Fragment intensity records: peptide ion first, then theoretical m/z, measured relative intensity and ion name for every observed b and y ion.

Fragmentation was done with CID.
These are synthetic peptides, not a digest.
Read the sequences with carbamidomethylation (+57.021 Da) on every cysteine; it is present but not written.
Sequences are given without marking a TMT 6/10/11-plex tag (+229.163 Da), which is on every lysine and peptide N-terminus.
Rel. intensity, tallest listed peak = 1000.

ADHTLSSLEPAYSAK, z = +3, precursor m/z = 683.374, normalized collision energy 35
376.276	130 y1
384.726	20 y5++
427.732	40 b6++
433.253	390 y6++
447.313	120 y2
471.248	50 b7++
497.774	40 y7++
527.790	60 b8++
534.345	200 y3
592.311	1000 b9++
640.838	50 b10++
641.348	80 y10++
654.341	20 b4
676.356	40 b11++
697.408	160 y4
748.414	20 y12++
757.888	140 b12++
767.425	30 b5
768.445	40 y5
801.404	140 b13++
836.923	30 b14++
854.457	20 b6
865.498	530 y6
994.541	80 y7
1054.573	40 b8
1183.616	210 b9

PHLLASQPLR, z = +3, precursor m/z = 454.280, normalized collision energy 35
175.119	70 y1
193.132	30 y3++
232.645	180 b2++
257.161	10 y4++
288.203	50 y2
289.187	1000 b3++
300.677	50 y5++
327.223	40 b1
336.195	30 y6++
345.729	940 b4++
381.247	820 b5++
385.256	560 y3
392.737	70 y7++
424.763	170 b6++
449.279	30 y8++
464.282	590 b2
488.793	330 b7++
513.314	140 y4
537.319	30 b8++
577.366	320 b3
593.861	60 b9++
600.346	480 y5
671.383	780 y6
690.450	80 b4
761.487	40 b5
784.468	240 y7
897.552	10 y8

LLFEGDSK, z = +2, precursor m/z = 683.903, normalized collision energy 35
343.254	260 b1
376.276	40 y1
456.338	250 b2
463.308	1000 y2
578.335	50 y3
603.407	170 b3
635.356	280 y4
732.449	260 b4
764.399	200 y5
789.471	50 b5
904.498	950 b6
911.467	350 y6
991.530	30 b7
1024.551	340 y7

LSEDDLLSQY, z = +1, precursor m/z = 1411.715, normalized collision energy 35
430.286	20 b2
559.329	70 b3
674.356	360 b4
789.383	1000 b5
902.467	580 b6
1015.551	830 b7
1102.583	300 b8
1230.641	490 b9

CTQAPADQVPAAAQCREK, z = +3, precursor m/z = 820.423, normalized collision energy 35
376.276	80 y1
390.201	100 b1
411.229	10 y4++
491.249	70 b2
505.318	40 y2
510.777	40 y6++
546.295	30 y7++
581.814	30 y8++
619.307	340 b3
630.340	890 y9++
661.419	20 y3
679.874	120 y10++
690.344	880 b4
743.904	1000 y11++
787.397	60 b5
801.417	130 y12++
836.936	20 y13++
858.434	90 b6
885.462	720 y14++
920.980	250 y15++
949.509	50 y5
973.461	590 b7
977.975	40 b16++
985.010	60 y16++
1020.546	90 y6
1035.534	240 y17++
1042.496	90 b17++
1091.583	60 y7
1101.520	200 b8
1162.620	50 y8
1200.588	260 b9
1259.673	710 y9
1358.741	30 y10
1439.715	10 b12
1486.800	30 y11
1601.827	10 y12
1769.917	10 y14

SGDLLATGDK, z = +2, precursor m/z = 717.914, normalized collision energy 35
317.202	40 b1
374.224	30 b2
376.276	690 y1
417.250	50 y6++
473.792	30 y7++
489.251	1000 b3
491.303	70 y2
531.306	20 y8++
548.324	200 y3
559.816	50 y9++
602.335	450 b4
649.372	310 y4
720.409	20 y5
786.456	280 b6
833.493	220 y6
887.504	100 b7
944.525	50 b8
946.577	800 y7
1059.552	670 b9
1061.604	50 y8
1118.625	80 y9

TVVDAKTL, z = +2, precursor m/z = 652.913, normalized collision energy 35
331.218	159 b1
430.286	196 b2
529.355	145 b3
536.842	217 b6++
587.366	268 b7++
590.407	72 y3
644.382	1000 b4
661.445	725 y4
715.419	58 b5
776.472	203 y5
875.540	246 y6
974.608	188 y7

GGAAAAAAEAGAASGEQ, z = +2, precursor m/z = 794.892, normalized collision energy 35
276.119	30 y2
333.140	110 y3
344.213	20 b2
415.250	70 b3
420.173	460 y4
486.287	140 b4
491.210	410 y5
557.324	230 b5
562.247	130 y6
619.268	630 y7
628.362	830 b6
690.305	810 y8
699.399	640 b7
770.436	570 b8
819.348	450 y9
890.385	520 y10
899.478	1000 b9
961.422	330 y11
970.516	940 b10
1027.537	230 b11
1032.459	170 y12
1098.574	950 b12
1103.496	110 y13
1169.611	960 b13
1174.533	60 y14
1245.571	20 y15
1256.643	420 b14
1313.665	80 b15
1442.707	260 b16

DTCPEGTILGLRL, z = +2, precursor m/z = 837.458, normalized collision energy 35
288.203	30 y2
345.197	333 b1
401.287	30 y3
446.245	121 b2
458.309	91 y4
571.393	61 y5
606.275	455 b3
684.477	91 y6
703.328	61 b4
771.911	1000 b12++
842.546	273 y8
889.392	61 b6
971.588	61 y9
990.440	182 b7
1068.641	697 y10
1103.524	242 b8
1216.608	212 b9
1228.672	212 y11
1273.630	151 b10
1329.719	424 y12
1386.714	61 b11

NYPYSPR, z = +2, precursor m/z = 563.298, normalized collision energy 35
175.119	200 y1
272.172	140 y2
344.213	480 b1
359.204	140 y3
507.276	760 b2
522.267	60 y4
604.329	60 b3
619.320	810 y5
767.393	530 b4
782.383	460 y6
854.425	1000 b5
951.477	240 b6